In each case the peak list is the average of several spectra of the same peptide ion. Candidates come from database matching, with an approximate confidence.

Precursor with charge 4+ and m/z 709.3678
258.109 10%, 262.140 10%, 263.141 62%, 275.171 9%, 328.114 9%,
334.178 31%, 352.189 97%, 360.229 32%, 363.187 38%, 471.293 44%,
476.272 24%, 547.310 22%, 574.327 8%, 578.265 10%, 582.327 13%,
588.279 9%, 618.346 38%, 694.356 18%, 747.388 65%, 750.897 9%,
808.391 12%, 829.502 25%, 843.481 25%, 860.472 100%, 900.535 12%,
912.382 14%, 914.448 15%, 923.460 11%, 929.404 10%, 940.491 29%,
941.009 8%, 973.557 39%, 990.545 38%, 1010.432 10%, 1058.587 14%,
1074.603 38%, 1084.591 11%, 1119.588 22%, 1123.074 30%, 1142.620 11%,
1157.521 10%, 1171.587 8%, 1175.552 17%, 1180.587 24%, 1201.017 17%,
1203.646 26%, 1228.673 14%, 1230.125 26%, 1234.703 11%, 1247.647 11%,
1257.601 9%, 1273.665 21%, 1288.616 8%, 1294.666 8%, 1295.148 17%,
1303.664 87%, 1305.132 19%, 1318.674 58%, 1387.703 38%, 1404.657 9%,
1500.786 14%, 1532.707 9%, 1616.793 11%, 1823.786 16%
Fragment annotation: 262.14: y2 +DK, 363.19: y3 +T, 476.27: y4 +I, 547.31: y5 +A, 618.35: y6 +A, 747.39: y7 +E, 860.47: y8 +I, 973.56: y9 +L, 1074.60: y10 +T, 1203.65: y11 +E, 1318.67: y12 +D, 360.23: b3 +IVF, 574.33: b5 +VD, 1142.62: b10, 1171.59: b21-17(2+)
Shortlist:
* IVFVDVRPDTM(ox)NIDETLIEAAITDK | 99%
Matched intensity: 34% | Cleavages seen: 14 of 24 | Protein match: dTDP-4-amino-4,6-dideoxygalactose transaminase (wecE, P27833) | Residues: 95-119 | Organism: Escherichia coli | Residues the ladder does not order: I1-F3, V4-D5, V6-T10, M11-I13, D24-K25

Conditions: The biological material was derived from Escherichia coli. Fragmented by HCD.